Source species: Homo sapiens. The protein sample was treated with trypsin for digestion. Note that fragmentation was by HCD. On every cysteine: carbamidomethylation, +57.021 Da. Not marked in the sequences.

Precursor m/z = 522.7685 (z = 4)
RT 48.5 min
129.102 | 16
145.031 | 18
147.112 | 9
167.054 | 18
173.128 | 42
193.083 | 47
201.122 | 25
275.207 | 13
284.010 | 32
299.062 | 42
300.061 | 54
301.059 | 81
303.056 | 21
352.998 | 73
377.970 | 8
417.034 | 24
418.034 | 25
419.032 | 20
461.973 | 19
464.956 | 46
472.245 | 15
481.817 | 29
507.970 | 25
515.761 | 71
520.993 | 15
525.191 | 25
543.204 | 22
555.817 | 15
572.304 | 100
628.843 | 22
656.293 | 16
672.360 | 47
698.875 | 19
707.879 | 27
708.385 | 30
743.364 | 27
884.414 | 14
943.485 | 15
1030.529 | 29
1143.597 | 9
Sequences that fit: {"Q[Deamidated]ATDGSLASILSSLSHDEKK": 0.70, "QATDGSLASILSSLSHDEKK with an M+1 precursor": 0.20}
Organism: Homo sapiens
Neutral mass: 2087.045 Da
Explained peaks (best match):
129.102 | 16 = y(1)-H2O
145.031 | 18 = none
147.112 | 9 = y(1)
167.054 | 18 = none
173.128 | 42 = none
193.083 | 47 = none
201.122 | 25 = none
275.207 | 13 = y(2)
284.010 | 32 = none
299.062 | 42 = none
300.061 | 54 = none
301.059 | 81 = none
303.056 | 21 = none
352.998 | 73 = none
377.970 | 8 = none
417.034 | 24 = none
418.034 | 25 = none
419.032 | 20 = none
461.973 | 19 = none
464.956 | 46 = none
472.245 | 15 = y(8)(2+)
481.817 | 29 = none
507.970 | 25 = none
515.761 | 71 = y(9)(2+)
520.993 | 15 = none
525.191 | 25 = none
543.204 | 22 = b(6)-H2O
555.817 | 15 = none
572.304 | 100 = y(10)(2+)
628.843 | 22 = y(11)(2+)
656.293 | 16 = b(7)-H2O
672.360 | 47 = y(12)(2+)
698.875 | 19 = y(13)-H2O(2+)
707.879 | 27 = y(13)(2+)
708.385 | 30 = y(13)(2+)+i
743.364 | 27 = y(6)
884.414 | 14 = none
943.485 | 15 = y(8)
1030.529 | 29 = none
1143.597 | 9 = y(10)